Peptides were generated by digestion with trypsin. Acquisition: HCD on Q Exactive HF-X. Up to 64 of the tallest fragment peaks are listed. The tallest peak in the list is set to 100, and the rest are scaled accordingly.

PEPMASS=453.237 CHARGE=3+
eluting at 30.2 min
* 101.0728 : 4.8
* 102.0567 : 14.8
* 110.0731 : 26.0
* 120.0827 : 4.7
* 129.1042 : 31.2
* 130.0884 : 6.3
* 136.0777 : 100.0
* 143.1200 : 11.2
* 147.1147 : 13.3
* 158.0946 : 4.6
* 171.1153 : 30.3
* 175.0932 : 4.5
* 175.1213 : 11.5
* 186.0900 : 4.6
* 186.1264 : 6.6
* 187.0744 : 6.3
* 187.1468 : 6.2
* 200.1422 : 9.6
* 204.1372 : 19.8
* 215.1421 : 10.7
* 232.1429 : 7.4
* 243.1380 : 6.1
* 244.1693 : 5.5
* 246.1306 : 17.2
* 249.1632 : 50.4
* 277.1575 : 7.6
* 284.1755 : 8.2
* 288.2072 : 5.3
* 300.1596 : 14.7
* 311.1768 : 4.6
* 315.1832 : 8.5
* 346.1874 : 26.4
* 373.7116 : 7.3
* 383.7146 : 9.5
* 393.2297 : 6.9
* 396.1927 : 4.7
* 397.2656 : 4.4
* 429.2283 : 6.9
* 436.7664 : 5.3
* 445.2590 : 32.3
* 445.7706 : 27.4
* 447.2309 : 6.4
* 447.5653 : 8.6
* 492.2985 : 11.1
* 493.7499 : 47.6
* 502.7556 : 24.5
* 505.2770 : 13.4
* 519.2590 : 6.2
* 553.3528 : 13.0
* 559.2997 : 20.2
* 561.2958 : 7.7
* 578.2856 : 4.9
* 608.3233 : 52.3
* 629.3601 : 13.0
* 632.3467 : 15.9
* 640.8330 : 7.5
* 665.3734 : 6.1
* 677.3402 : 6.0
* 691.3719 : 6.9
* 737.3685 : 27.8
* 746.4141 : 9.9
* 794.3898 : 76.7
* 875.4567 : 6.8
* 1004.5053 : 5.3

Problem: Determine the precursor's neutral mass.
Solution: Applying (m/z − 1.00728) × 3 yields 1356.689 Da.

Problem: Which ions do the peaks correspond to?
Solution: 101.07: a1, 110.07: immonium H, 120.08: immonium F, 136.08: immonium Y, 158.09: a2, 175.12: y1, 186.09: b2, 315.18: y5++, 383.71: y6++, 393.23: y3, 447.23: parent-H2O+++, 447.57: parent-NH3+++, 492.30: y4, 505.28: y9++, 629.36: y5

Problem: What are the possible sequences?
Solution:
#1 QGYGSVHHVAFR, 99%

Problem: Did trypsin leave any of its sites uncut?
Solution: Zero missed sites.

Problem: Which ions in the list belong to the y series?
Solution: y1, y3, y4, y5, y6 and y9.